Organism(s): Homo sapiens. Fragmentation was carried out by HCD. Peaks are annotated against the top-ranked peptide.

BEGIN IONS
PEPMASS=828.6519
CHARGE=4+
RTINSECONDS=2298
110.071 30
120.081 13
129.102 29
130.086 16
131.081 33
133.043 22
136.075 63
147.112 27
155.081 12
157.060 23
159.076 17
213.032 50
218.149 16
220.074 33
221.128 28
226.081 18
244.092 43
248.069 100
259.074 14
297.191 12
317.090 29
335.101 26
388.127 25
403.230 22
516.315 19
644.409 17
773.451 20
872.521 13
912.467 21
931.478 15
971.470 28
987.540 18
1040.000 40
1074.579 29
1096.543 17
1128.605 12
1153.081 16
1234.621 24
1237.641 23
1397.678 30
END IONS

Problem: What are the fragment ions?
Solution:
| m/z | ion |
|---|---|
| 147.112 | y1 |
| 218.149 | y2 |
| 403.230 | y4 |
| 516.315 | y5 |
| 644.409 | y6 |
| 773.451 | y7 |
| 872.521 | y8 |
| 987.540 | y9 |
| 1074.579 | y10 |
| 1237.641 | y11 |
| 1397.678 | y12 |
| 971.470 | y17 2+ |
| 1040.000 | y18 2+ |
| 1096.543 | y19 2+ |
| 1153.081 | y20 2+ |
| 1234.621 | y21 2+ |
| 912.467 | y24 3+ |
| 931.478 | y25 3+ |
| 248.069 | b2 |
| 335.101 | b3 |
| 129.102 | y1-H2O |
| 130.086 | y1-NH3 |
| 317.090 | b3-H2O |
| 388.127 | b4-H2O |
| 220.074 | a2 |
| 131.081 | int. SA-CO |
| 155.081 | int. GP |
| 159.076 | int. SA |
| 110.071 | imm H |
| 133.043 | imm C(cam) |
| 136.075 | imm Y |

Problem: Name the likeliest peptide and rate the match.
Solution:
1. SC(cam)SANGPGLYLIHGPNLYC(cam)YSDVEKLNAAK 0.99

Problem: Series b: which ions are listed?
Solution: b2 and b3.

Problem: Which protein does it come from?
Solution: Hemopexin (HPX, P02790), residues 417 to 446.